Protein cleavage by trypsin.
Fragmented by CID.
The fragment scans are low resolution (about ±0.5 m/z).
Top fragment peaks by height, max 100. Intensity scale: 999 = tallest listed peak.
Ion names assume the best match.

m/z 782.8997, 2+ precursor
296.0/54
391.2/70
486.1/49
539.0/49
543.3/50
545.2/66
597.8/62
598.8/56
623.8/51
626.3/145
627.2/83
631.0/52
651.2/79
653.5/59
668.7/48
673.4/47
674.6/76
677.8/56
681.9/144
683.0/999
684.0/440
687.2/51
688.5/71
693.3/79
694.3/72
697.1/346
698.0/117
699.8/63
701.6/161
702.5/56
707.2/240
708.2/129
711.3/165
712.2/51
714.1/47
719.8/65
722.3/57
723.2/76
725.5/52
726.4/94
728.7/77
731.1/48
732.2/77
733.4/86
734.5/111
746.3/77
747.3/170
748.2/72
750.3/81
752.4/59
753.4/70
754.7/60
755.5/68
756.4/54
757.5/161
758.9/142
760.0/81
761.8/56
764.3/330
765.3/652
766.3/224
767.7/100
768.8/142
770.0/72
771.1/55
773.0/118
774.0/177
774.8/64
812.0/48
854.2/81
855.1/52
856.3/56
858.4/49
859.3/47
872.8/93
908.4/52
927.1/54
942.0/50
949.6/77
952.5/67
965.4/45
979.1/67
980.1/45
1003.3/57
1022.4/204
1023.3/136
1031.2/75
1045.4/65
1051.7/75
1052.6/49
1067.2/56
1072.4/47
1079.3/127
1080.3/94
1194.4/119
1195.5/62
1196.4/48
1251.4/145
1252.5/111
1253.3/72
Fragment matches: {"391.2": "y3+", "707.2": "y6+", "854.2": "y7+", "1022.4": "y9+", "1079.3": "y10+", "1194.4": "y11+", "1251.4": "y12+", "626.3": "y12++", "683.0": "y13++", "733.4": "y14++", "486.1": "b5+", "543.3": "b6+", "711.3": "b8+", "858.4": "b9+", "908.4": "y8-NH3+", "296.0": "b3-H2O+", "693.3": "b8-H2O+", "774.0": "precursor-H2O++", "708.2": "y6+ isotope", "712.2": "b8+ isotope", "855.1": "y7+ isotope", "1023.3": "y9+ isotope", "1080.3": "y10+ isotope", "1195.5": "y11+ isotope", "1252.5": "y12+ isotope"}
Best match: VTIGN(deam)GPAFGC(cam)VLMK (confident, 98%)
PTMs: deamidation on N5 and carbamidomethylation on C11 | Chemical formula: C69H113N17O20S2 | Calculated monoisotopic mass: 1563.7789 Da | Matched intensity: 33% | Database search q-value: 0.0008 | Measured neutral mass: 1563.785 Da